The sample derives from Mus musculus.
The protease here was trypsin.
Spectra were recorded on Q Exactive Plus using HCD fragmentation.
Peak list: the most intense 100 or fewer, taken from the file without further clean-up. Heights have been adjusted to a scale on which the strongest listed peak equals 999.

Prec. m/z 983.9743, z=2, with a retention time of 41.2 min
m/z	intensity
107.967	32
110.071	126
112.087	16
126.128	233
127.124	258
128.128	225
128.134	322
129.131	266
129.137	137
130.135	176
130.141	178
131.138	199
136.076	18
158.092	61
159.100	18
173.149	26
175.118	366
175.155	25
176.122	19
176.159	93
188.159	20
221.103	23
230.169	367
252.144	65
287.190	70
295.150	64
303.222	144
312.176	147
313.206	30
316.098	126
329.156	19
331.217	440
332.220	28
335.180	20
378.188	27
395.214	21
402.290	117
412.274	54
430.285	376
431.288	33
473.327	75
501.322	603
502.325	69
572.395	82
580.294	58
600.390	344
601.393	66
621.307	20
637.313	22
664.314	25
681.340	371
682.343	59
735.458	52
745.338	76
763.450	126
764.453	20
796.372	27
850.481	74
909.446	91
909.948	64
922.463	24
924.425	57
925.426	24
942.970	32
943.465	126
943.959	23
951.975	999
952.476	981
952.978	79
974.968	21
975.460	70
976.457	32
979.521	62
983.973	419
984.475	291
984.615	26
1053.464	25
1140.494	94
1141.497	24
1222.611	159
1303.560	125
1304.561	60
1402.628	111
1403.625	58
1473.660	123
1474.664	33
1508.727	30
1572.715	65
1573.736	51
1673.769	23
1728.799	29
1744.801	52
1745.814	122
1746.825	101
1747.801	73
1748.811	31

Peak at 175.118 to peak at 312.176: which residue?
A residue mass of 137.059, that of histidine (H), matches the observed gap of 137.058.

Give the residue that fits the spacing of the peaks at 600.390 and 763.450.
Observed difference: 163.060. Matching residue: tyrosine (Y). Residue mass: 163.063.

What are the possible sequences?
[TMT6plex]-TVAVYSEQDTGQM[Oxidation]HR
P(correct): 99%

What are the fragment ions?
110.071: immonium H
112.087: immonium R-NH3
126.128: reporter
127.124: reporter
128.128: reporter
128.134: reporter
129.131: reporter
129.137: reporter
130.135: reporter
130.141: reporter
131.138: reporter
136.076: immonium Y
158.092: y1-NH3
175.118: y1
176.122: y1 M+1
230.169: intact tag
295.150: y2-NH3
303.222: a1
312.176: y2
331.217: b1
332.220: b1 M+1
395.214: y3-CH4SO
402.290: a2
412.274: b2-H2O
430.285: b2
431.288: b2 M+1
473.327: a3
501.322: b3
502.325: b3 M+1
572.395: a4
580.294: y5-CH4SO
600.390: b4
601.393: b4 M+1
681.340: y6-CH4SO
682.343: y6-CH4SO M+1
735.458: a5
745.338: y6
763.450: b5
764.453: b5 M+1
796.372: y7-CH4SO
850.481: b6
924.425: y8-CH4SO
925.426: y8-CH4SO M+1
951.975: precursor-CH4SO^2
952.476: precursor-CH4SO^2 M+1
952.978: precursor-CH4SO^2 M+2
974.968: precursor-H2O^2
975.460: precursor-NH3^2
979.521: b7
983.973: precursor^2
984.475: precursor^2 M+1
1053.464: y9-CH4SO
1140.494: y10-CH4SO
1141.497: y10-CH4SO M+1
1222.611: b9
1303.560: y11-CH4SO
1304.561: y11-CH4SO M+1
1402.628: y12-CH4SO
1403.625: y12-CH4SO M+1
1473.660: y13-CH4SO
1474.664: y13-CH4SO M+1
1508.727: b12

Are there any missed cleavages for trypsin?
Count: 0.

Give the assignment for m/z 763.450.
The ion b5 accounts for m/z 763.450: the first 5 residues (TVAVY), charge 1+.

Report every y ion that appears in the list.
y1, y2 and y6.